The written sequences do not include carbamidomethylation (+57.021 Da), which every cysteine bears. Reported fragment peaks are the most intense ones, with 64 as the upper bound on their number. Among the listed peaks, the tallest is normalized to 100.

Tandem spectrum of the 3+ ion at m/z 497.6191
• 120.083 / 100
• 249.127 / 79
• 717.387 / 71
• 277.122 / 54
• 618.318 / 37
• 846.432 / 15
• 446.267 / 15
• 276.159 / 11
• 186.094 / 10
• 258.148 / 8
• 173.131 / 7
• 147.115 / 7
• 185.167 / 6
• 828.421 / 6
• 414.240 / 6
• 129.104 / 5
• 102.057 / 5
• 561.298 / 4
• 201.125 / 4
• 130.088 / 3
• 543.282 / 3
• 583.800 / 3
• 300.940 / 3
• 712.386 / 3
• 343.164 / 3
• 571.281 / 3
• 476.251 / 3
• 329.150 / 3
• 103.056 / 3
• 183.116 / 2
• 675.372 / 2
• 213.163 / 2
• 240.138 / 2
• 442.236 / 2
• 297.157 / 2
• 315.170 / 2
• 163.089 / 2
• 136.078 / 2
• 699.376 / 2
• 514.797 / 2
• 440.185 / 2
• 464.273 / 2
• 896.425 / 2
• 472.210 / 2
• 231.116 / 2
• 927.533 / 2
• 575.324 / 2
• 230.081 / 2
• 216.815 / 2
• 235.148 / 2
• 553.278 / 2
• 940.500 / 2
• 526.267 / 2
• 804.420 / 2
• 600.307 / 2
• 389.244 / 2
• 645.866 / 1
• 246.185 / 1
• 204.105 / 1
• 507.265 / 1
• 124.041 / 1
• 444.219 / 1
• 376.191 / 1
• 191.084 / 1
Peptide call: TVYVTPDKELVAR 90%
Elemental formula: C67H111N17O21
Calculated mass: 1489.8140 Da
Precursor error: +14.4 ppm
Intensity explained: 5%
Bond coverage: 3 of 12
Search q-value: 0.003
Protein: Rqc2 homolog RqcH (rqcH, A0AAW9JNA7)
Residues: 552-564
Precursor neutral mass: 1489.835 Da
Order not shown by the fragments: T1-V2, Y3-V4, P6-R13
Peak annotations:
ion	m/z
imm E	102.06
imm Y	136.08
a(2)	173.13
b(2)-18	183.12
b(2)	201.13
y(8)(2+)	464.27
y(9)(2+)	514.80
y(11)(2+)	645.87
y(8)	927.53
Likely co-fragmented peptide: FEVGDGIEK/2 at m/z 497.25, with y(1) 147.12, y(2) 276.16, b(2) 277.12, b(3) 376.19, y(3) 389.24, y(4) 446.27, y(5) 561.30, y(6) 618.32, y(7) 717.39, y(8) 846.43

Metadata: The sample: material: bacterial cells; medium: meat simulation medium; time: exponential growth phase. Digestion was done with trypsin. Which instrument and fragmentation? Q Exactive HF-X and HCD.